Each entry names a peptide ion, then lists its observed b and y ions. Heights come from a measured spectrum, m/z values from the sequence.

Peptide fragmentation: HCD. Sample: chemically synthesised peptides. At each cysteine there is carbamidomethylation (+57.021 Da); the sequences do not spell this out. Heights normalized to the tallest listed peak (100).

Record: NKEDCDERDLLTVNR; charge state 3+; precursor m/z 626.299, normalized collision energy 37
'175.119' '41' [y1]
'289.162' '10' [y2]
'388.230' '11' [y3]
'489.278' '27' [y4]
'493.791' '12' [y8++]
'558.312' '100' [y9++]
'602.362' '16' [y5]
'615.826' '8' [y10++]
'695.841' '42' [y11++]
'715.446' '17' [y6]
'745.333' '6' [b12++]
'753.354' '87' [y12++]
'817.876' '80' [y13++]
'830.473' '18' [y7]
'881.923' '15' [y14++]

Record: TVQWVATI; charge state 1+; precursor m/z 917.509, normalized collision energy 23
'201.123' '3' [b2]
'329.182' '44' [b3]
'515.261' '82' [b4]
'589.334' '22' [y5]
'614.330' '100' [b5]
'685.367' '69' [b6]
'717.393' '19' [y6]
'786.414' '50' [b7]

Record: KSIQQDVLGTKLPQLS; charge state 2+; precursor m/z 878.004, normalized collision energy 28
'216.134' '2' [b2]
'219.134' '1' [y2]
'329.218' '4' [b3]
'347.193' '4' [y3]
'444.245' '100' [y4]
'457.277' '4' [b4]
'557.329' '15' [y5]
'585.336' '4' [b5]
'656.385' '13' [b12++]
'685.424' '7' [y6]
'700.362' '13' [b6]
'704.912' '8' [b13++]
'768.941' '28' [b14++]
'786.472' '4' [y7]
'799.431' '14' [b7]
'825.483' '44' [b15++]
'843.493' '15' [y8]
'912.515' '22' [b8]
'956.578' '10' [y9]
'969.536' '6' [b9]
'1055.646' '6' [y10]
'1070.584' '11' [b10]
'1170.673' '4' [y11]
'1198.679' '15' [b11]
'1298.731' '3' [y12]
'1311.763' '39' [b12]
'1426.790' '2' [y13]

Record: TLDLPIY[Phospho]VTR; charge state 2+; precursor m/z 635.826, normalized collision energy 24
'215.139' '19' [b2]
'276.167' '1' [y2]
'330.166' '54' [b3]
'375.235' '1' [y3]
'414.704' '23' [y6++]
'443.250' '16' [b4]
'471.246' '9' [y7++]
'528.760' '2' [y8++]
'585.302' '2' [y9++]
'618.265' '3' [y4]
'731.349' '3' [y5]
'828.402' '100' [y6]
'941.486' '11' [y7]
'1056.513' '35' [y8]

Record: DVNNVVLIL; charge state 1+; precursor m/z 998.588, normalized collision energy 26
'215.103' '1' [b2]
'245.186' '1' [y2]
'329.146' '5' [b3]
'443.188' '31' [b4]
'457.338' '2' [y4]
'542.257' '100' [b5]
'641.325' '58' [b6]
'754.409' '63' [b7]
'867.493' '40' [b8]

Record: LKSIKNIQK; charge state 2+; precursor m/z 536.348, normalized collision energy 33
'147.113' '16' [y1]
'242.186' '22' [b2]
'275.171' '7' [y2]
'329.218' '11' [b3]
'388.255' '5' [y3]
'399.266' '1' [b7++]
'415.758' '10' [y7++]
'442.302' '2' [b4]
'463.295' '2' [b8++]
'479.806' '31' [y8++]
'502.298' '17' [y4]
'570.397' '2' [b5]
'630.393' '22' [y5]
'743.477' '13' [y6]
'797.524' '5' [b7]
'830.509' '100' [y7]
'925.583' '6' [b8]
'958.604' '6' [y8]

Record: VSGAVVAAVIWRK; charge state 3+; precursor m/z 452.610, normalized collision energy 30
'147.113' '34' [y1]
'187.108' '20' [b2]
'244.129' '5' [b3]
'303.214' '5' [y2]
'315.166' '45' [b4]
'386.745' '8' [y6++]
'414.235' '11' [b5]
'422.264' '8' [y7++]
'471.798' '25' [y8++]
'489.293' '24' [y3]
'521.332' '15' [y9++]
'585.361' '29' [y11++]
'602.377' '35' [y4]
'655.377' '6' [b8]
'701.446' '34' [y5]
'772.483' '52' [y6]
'843.520' '100' [y7]
'942.588' '55' [y8]
'1041.657' '8' [y9]

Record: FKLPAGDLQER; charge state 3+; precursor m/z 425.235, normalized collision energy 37
'175.119' '67' [y1]
'273.156' '3' [y4++]
'276.171' '40' [b2]
'304.162' '48' [y2]
'389.255' '51' [b3]
'432.220' '100' [y3]
'443.225' '4' [y8++]
'486.307' '5' [b4]
'545.304' '57' [y4]
'557.345' '2' [b5]
'614.366' '2' [b6]
'660.331' '12' [y5]
'717.353' '26' [y6]
'729.393' '5' [b7]
'788.390' '12' [y7]
'885.442' '6' [y8]

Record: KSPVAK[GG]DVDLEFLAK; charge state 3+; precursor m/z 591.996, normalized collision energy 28
'147.113' '12' [y1]
'216.134' '17' [b2]
'218.150' '12' [y2]
'331.234' '6' [y3]
'363.219' '6' [b6++]
'412.255' '14' [b4]
'420.732' '12' [b7++]
'470.267' '11' [b8++]
'478.302' '16' [y4]
'483.293' '16' [b5]
'527.780' '6' [b9++]
'607.345' '29' [y5]
'646.348' '17' [y10++]
'648.843' '6' [b11++]
'681.867' '16' [y11++]
'720.429' '33' [y6]
'722.378' '18' [b12++]
'725.430' '7' [b6]
'731.401' '4' [y12++]
'778.920' '4' [b13++]
'779.927' '58' [y13++]
'814.438' '5' [b14++]
'823.443' '27' [y14++]
'835.456' '100' [y7]
'840.457' '18' [b7]
'934.524' '22' [y8]
'1049.551' '37' [y9]
'1054.553' '4' [b9]

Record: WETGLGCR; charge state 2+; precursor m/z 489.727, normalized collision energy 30
'175.119' '8' [y1]
'316.129' '16' [b2]
'392.171' '16' [y3]
'417.177' '2' [b3]
'505.255' '7' [y4]
'562.277' '31' [y5]
'663.324' '100' [y6]
'792.367' '41' [y7]

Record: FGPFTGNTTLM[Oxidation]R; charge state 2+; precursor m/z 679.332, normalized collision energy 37
'175.119' '40' [y1]
'205.097' '18' [b2]
'302.150' '38' [b3]
'322.154' '10' [y2]
'435.238' '10' [y3]
'536.286' '43' [y4]
'577.287' '12' [y10++]
'637.334' '22' [y5]
'751.377' '20' [y6]
'808.398' '85' [y7]
'909.446' '100' [y8]
'1056.514' '43' [y9]
'1153.567' '5' [y10]

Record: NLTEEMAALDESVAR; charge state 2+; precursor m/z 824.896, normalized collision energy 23
'175.119' '8' [y1]
'228.134' '53' [b2]
'246.156' '16' [y2]
'329.182' '19' [b3]
'345.224' '8' [y3]
'432.257' '15' [y4]
'458.225' '12' [b4]
'561.299' '19' [y5]
'587.267' '28' [b5]
'676.326' '73' [y6]
'711.332' '21' [y13++]
'718.308' '23' [b6]
'767.875' '2' [y14++]
'789.410' '65' [y7]
'860.447' '100' [y8]
'931.484' '84' [y9]
'973.466' '16' [b9]
'1062.525' '52' [y10]
'1088.493' '4' [b10]
'1191.567' '41' [y11]
'1217.535' '4' [b11]
'1304.568' '2' [b12]
'1320.610' '32' [y12]
'1403.636' '3' [b13]
'1421.658' '37' [y13]

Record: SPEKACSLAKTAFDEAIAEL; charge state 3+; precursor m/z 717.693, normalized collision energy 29
'132.102' '18' [y1]
'185.092' '4' [b2]
'261.145' '8' [y2]
'314.135' '3' [b3]
'332.182' '7' [y3]
'442.230' '2' [b4]
'513.267' '3' [b5]
'622.819' '5' [b12++]
'673.297' '6' [b6]
'696.353' '7' [b13++]
'753.867' '12' [b14++]
'818.388' '33' [b15++]
'853.906' '100' [b16++]
'855.424' '2' [y16++]
'873.413' '7' [b8]
'910.448' '20' [b17++]
'944.451' '8' [b9]
'945.967' '11' [b18++]
'1010.488' '3' [b19++]
'1072.546' '4' [b10]